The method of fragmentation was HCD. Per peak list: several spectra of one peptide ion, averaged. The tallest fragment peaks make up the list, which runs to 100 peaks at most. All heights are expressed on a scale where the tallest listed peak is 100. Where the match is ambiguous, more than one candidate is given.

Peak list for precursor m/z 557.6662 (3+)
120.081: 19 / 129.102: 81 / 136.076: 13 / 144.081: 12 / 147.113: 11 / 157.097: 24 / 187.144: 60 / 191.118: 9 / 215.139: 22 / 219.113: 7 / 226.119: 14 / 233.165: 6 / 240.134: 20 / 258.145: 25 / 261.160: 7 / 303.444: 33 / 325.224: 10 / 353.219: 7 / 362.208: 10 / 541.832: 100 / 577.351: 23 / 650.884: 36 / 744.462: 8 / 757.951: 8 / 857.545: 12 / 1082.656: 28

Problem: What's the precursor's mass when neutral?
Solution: Applying (m/z − 1.00728) × 3 yields 1669.977 Da.

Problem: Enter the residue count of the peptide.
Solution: 15 amino acid residues.

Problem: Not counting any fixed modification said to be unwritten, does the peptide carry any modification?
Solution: None to report.

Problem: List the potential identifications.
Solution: GVTIFAPQLDKLLQK
Match probability: 0.99

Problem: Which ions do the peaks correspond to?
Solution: y9^2 = 541.832, a2 = 129.102, internal-TI-28 = 187.144, y11^2 = 650.884, y9 = 1082.656, b3 = 258.145, b2 = 157.097, y10^2 = 577.351, internal-TI = 215.139, b3-18 = 240.134, immonium F = 120.081, internal-PQ = 226.119, y7 = 857.545, y1 = 147.113, internal-TIF = 362.208, internal-FA-28 = 191.118, y13^2 = 757.951, y6 = 744.462, b4-18 = 353.219, internal-FA = 219.113, internal-IF = 261.160, internal-IF-28 = 233.165

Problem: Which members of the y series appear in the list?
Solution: y1, y6, y7, y9, y10, y11 and y13.

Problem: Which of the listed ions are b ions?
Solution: b2 and b3.

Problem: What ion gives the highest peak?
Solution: m/z 541.832 is assigned as y9^2, that is, the last 9 residues (PQLDKLLQK), charge 2+.

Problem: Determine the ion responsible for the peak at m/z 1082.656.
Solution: That's y9 at m/z 1082.656, in other words the last 9 residues (PQLDKLLQK), charge 1+.